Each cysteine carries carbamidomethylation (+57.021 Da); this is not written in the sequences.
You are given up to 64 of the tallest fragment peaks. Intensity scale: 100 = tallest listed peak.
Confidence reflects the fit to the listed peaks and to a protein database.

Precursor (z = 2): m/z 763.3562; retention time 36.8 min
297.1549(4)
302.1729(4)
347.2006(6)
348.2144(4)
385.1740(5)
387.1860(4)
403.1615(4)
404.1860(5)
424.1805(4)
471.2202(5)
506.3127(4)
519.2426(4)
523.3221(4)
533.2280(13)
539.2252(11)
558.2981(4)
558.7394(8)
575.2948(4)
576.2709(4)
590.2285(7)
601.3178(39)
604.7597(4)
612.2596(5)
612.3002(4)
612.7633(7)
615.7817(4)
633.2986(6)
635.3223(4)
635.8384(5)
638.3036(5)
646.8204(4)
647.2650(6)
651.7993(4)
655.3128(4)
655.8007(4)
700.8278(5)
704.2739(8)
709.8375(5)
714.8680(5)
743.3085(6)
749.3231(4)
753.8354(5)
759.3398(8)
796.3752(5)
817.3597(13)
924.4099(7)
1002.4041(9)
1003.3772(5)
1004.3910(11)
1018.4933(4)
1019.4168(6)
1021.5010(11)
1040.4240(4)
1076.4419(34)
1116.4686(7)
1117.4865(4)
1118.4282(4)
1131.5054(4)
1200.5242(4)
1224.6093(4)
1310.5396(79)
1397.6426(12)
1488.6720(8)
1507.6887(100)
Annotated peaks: 404.1860 -> y3, 533.2280 -> y4, 1003.3772 -> y7, 1116.4686 -> y8, 558.7394 -> y8++, 1397.6426 -> y11, 297.1549 -> b3, 523.3221 -> b5, 749.3231 -> b6-NH3
Peptide candidates:
- QPAILY[Phospho]QVEDNR | fairly confident, 90%
PTMs: phosphorylation on Y6
Formula: C63H101N18O24P
Theoretical neutral mass: 1524.6974 Da
Error: +0.3 ppm
Intensity explained: 10%
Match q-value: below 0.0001
Protein: Serine/threonine-protein kinase WNK3 (WNK3, Q9BYP7)
Neutral mass: 1524.698 Da

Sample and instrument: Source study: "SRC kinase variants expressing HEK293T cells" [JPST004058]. Taxonomy: Homo sapiens. Conditions of this sample: strain: HEK293T; material: cell lysate; extract: TiO2 phosphopeptide enrichment. Digestion enzyme: trypsin.